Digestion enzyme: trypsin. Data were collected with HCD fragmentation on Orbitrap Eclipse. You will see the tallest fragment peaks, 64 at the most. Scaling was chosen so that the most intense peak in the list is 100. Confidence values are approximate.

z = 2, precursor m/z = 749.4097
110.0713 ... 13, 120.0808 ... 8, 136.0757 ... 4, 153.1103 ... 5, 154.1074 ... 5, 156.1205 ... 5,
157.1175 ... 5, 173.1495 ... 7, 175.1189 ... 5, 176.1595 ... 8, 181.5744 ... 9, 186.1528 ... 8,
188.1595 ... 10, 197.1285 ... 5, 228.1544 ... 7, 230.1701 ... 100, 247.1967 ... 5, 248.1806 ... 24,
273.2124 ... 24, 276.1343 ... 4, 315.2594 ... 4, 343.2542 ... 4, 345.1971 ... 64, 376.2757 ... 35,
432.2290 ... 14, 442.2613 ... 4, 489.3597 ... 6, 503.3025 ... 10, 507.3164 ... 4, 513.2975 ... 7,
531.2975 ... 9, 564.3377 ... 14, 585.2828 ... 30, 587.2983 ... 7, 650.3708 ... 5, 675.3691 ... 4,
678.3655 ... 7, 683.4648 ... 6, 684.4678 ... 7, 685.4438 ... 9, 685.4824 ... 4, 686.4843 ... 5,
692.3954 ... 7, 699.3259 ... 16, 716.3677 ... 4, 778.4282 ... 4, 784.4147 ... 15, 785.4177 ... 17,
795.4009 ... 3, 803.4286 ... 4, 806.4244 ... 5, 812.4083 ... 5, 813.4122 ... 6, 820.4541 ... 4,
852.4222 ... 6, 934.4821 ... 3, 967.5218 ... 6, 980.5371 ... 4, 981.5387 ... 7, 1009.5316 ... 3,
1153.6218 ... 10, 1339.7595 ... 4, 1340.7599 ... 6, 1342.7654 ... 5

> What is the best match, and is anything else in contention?
[TMT6plex]-N[Deamidated]SVFQQGMK[TMT6plex] (99%)

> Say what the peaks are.
y1 376.2757
y2 507.3164
y3 564.3377
y4 692.3954
y5 820.4541
y6 967.5218
y8 1153.6218
b1 345.1971
b2 432.2290
b3 531.2975
b4 678.3655
b5 806.4244
b6 934.4821
y4-NH3 675.3691
y5-NH3 803.4286
a3 503.3025
a4 650.3708
a5 778.4282
immonium F 120.0808
tag ion 230.1701

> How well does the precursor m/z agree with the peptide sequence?
The theoretical m/z is 749.4104, which gives an error of -1.0 ppm.

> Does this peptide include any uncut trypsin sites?
Missed cleavages: none.

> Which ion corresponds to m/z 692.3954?
The ion y4 gives the peak at m/z 692.3954; it corresponds to the last 4 residues (QGMK), charge 1+.